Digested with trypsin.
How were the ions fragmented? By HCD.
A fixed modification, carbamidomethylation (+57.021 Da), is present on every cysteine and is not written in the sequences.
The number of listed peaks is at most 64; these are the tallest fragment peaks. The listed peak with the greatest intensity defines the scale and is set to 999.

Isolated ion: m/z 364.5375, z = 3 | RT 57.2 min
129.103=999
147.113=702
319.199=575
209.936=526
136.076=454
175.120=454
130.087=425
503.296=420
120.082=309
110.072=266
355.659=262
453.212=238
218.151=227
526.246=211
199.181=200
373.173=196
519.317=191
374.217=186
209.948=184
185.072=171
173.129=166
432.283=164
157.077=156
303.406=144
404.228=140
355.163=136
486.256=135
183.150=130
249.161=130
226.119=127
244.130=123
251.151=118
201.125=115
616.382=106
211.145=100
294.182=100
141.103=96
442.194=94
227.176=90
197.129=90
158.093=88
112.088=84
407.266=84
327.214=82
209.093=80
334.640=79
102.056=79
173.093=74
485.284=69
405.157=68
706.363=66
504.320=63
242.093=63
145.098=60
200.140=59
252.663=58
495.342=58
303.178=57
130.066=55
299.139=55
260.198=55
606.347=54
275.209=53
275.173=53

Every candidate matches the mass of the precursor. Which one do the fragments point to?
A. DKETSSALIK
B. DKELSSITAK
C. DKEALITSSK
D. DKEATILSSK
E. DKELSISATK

Result: B, DKELSSITAK.

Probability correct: 99%
Labelled peaks: 147.11 [y1 +K] | 218.15 [y2 +A] | 319.20 [y3 +T] | 432.28 [y4 +I] | 519.32 [y5 +S] | 606.35 [y6 +S] | 244.13 [b2 +DK] | 373.17 [b3 +E] | 486.26 [b4 +L] | 129.10 [y1-H2O] | 130.09 [y1-NH3] | 200.14 [y2-H2O] | 201.13 [y2-NH3] | 226.12 [b2-H2O] | 355.16 [b3-H2O] | 102.06 [imm. E]